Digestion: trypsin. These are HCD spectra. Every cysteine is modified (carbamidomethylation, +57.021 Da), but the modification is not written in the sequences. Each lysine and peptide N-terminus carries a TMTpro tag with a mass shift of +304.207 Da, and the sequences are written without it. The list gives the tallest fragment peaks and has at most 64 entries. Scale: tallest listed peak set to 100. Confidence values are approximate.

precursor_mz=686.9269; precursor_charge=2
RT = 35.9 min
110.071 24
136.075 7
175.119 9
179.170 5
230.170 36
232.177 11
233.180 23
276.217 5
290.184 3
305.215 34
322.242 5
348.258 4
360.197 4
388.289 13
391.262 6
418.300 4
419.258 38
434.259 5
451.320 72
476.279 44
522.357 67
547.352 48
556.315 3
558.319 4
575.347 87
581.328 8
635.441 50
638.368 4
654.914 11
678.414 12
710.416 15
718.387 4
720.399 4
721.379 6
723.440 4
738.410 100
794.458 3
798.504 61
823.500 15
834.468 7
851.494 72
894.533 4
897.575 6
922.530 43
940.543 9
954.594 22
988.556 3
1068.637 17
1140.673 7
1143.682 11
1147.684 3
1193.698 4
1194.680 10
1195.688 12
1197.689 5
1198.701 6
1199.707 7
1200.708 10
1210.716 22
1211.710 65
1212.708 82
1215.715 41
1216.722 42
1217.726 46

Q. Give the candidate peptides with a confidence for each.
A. NGVYLAK
Conf.: 0.99

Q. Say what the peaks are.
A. immonium Y = 136.075, intact tag = 305.215, a1 = 391.262, b1 = 419.258, y1 = 451.320, b2 = 476.279, y2 = 522.357, a3 = 547.352, b3-NH3 = 558.319, b3 = 575.347, y3 = 635.441, p-NH3++ = 678.414, a4 = 710.416, b4-H2O = 720.399, b4-NH3 = 721.379, b4 = 738.410, y4 = 798.504, a5 = 823.500, b5-NH3 = 834.468, b5 = 851.494, a6 = 894.533, y5 = 897.575, b6 = 922.530, y6 = 954.594

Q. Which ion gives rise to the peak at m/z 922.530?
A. For m/z 922.530, the assignment is b6: the first 6 residues (NGVYLA), charge 1+.

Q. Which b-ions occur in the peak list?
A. b1, b2, b3, b4, b5 and b6.